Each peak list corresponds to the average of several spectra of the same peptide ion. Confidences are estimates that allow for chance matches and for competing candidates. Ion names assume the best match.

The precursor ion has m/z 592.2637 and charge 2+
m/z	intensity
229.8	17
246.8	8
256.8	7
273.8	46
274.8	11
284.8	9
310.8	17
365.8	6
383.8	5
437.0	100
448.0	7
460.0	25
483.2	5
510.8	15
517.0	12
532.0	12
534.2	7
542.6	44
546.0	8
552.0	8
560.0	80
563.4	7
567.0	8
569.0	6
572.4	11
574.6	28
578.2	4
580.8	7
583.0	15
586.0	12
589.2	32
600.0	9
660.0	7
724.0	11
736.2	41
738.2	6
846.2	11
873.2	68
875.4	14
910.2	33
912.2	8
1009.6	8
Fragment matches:
273.8: y2 +VR
460.0: y4 +GE
589.2: y5 +E
736.2: y6 +F
873.2: y7 +H
437.0: y7²⁺
510.8: y8²⁺ +M[Oxidation]
310.8: b2 +YM[Oxidation]
448.0: b3 +H
724.0: b5 +FE
910.2: b7 +GE
567.0: a4
583.0: p-H2O²⁺
Match: YM[Oxidation]HFEGEVR (confident, 99%)
Formula: C52H74N14O16S
Explained intensity: 53%
Bonds covered: 6 of 8
Residues the ladder does not order: G6-E7, V8-R9

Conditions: Sampled organism(s): Danio rerio. How were the ions fragmented? By CID. Expect fragment mass errors of up to 0.5 m/z.